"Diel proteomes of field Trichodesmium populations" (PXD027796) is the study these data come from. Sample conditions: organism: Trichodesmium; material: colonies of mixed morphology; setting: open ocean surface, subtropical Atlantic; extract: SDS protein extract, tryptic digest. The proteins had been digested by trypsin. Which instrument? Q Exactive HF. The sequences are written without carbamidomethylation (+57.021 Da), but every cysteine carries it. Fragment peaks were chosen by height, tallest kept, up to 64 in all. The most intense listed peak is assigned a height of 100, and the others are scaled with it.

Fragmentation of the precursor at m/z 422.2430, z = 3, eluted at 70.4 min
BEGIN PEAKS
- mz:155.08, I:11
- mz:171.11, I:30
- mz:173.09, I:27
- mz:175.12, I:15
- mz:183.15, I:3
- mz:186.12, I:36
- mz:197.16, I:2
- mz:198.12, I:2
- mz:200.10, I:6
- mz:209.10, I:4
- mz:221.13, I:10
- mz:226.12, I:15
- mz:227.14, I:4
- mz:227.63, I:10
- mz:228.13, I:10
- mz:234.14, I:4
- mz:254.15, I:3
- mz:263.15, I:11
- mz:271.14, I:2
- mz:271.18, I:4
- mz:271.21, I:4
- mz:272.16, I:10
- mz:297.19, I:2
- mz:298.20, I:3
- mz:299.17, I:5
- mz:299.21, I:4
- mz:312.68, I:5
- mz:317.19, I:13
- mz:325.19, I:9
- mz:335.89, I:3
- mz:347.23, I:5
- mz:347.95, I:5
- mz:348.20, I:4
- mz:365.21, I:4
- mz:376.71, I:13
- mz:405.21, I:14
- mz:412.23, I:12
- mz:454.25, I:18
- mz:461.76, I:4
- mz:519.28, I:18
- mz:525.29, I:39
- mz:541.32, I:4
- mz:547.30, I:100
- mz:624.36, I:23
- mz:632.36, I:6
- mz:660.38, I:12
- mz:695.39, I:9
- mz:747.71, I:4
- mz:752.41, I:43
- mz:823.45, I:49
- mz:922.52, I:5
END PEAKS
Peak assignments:
175.12: y1
317.19: y3
454.25: y4
227.63: y4(2+)
525.29: y5
263.15: y5(2+)
624.36: y6
312.68: y6(2+)
695.39: y7
348.20: y7(2+)
752.41: y8
376.71: y8(2+)
823.45: y9
412.23: y9(2+)
922.52: y10
461.76: y10(2+)
171.11: b2
272.16: b3
254.15: b3-H2O
325.19: b4-H2O
155.08: AT-H2O internal
173.09: AT internal
200.10: AGA internal
209.10: AH internal
228.13: VAG internal
299.17: AVAG internal
ID: VATAVAGAVAHAAR
ID confidence: 99%
Also possible: none
Modifications: none
Calculated mass: 1263.7048 Da
Cleavages seen: 11 of 13
Order not shown by the fragments: V1-A2